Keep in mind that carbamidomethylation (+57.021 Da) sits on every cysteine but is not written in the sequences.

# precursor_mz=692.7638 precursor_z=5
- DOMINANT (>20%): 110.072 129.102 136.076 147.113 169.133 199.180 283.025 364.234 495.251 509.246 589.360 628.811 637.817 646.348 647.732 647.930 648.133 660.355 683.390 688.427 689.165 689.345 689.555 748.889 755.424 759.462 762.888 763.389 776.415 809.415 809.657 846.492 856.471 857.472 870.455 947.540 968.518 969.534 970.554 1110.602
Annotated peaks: 147.11 y1 +K, 589.36 y5, 688.43 y6 +V, 759.46 y7 +A, 846.49 y8 +S, 947.54 y9 +T, 1110.60 y10 +Y, 776.42 y14 2+, 870.46 y16 2+ +ST, 968.52 y18 2+ +PV, 364.23 b3 +LLH, 509.25 b8 2+, 637.82 b11 2+ +VSA, 762.89 b13 2+ +LH, 129.10 y1-H2O, 628.81 b11-H2O 2+, 199.18 a2, 689.17 precursor-H2O 5+, 110.07 Imm-H, 136.08 Imm-Y, 763.39 b13 2+ M+1
Proposed sequence: LLHTHYDHVSALHPVSTPSKEYTSAVTELVK 90%
Modifications: none
Chemical formula: C156H243N41O48
Monoisotopic mass: 3458.7834 Da
Intensity explained: 57%
Bond coverage: 13 of 30
Organism: Homo sapiens

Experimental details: Source organism: Homo sapiens. The protein sample was treated with trypsin for digestion. Fragmentation was done with HCD.